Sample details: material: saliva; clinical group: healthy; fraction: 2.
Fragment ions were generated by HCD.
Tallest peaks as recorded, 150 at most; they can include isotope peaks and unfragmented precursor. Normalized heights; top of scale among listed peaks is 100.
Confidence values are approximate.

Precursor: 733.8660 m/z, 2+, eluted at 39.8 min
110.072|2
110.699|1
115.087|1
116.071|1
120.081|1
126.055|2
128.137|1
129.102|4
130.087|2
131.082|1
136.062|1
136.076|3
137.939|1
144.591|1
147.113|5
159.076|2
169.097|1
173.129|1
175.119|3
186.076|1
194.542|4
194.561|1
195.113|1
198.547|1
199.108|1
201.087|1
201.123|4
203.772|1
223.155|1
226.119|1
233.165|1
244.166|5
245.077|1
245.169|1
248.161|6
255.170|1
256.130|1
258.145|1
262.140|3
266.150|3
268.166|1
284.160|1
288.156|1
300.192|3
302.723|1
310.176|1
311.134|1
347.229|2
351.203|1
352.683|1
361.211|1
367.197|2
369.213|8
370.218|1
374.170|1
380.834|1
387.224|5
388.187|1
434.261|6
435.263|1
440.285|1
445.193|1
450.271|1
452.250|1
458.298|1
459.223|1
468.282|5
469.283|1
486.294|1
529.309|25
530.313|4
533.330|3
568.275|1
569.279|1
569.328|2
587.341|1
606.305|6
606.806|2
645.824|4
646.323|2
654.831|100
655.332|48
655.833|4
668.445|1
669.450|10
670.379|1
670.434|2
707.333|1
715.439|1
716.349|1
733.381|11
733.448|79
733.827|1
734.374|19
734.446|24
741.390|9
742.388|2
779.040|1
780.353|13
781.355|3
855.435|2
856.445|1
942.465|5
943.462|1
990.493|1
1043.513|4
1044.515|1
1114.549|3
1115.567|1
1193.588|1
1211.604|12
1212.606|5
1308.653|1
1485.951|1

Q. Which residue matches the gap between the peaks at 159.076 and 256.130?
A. The residue matching the gap of 97.054 is proline (P), residue mass 97.053.

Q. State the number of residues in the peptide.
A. Peptide length = 15 residues.

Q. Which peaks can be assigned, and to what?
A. y13^2 = 654.831, y13^2 iso1 = 655.332, y5 = 529.309, y12 = 1211.604, y7 = 741.390, y12^2 = 606.305, y12 iso1 = 1212.606, y9 = 942.465, y13^2 iso2 = 655.833, y13-H2O^2 = 645.824, y5 iso1 = 530.313, y10 = 1043.513, y1 = 175.119, int APP = 266.150, y11 = 1114.549, y8 = 855.435, y12^2 iso1 = 606.806, int PPAT = 367.197, y13-H2O^2 iso1 = 646.323, b2 = 159.076, y7 iso1 = 742.388, int PPATSN = 568.275, y10 iso1 = 1044.515, int ATSN = 374.170, a2 = 131.082, b3 = 256.130, y9 iso1 = 943.462, int AP = 169.097, y13 = 1308.653, int PP = 195.113, int PAV = 268.166, int AVS = 258.145, y8 iso1 = 856.445, y12-H2O = 1193.588, int PPATSN iso1 = 569.279

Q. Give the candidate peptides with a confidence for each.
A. SAPPATSNPDPAVSR
Certainty: high

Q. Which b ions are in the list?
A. b2 and b3.

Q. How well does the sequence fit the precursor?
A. Computed m/z 733.8653, giving +0.9 ppm error.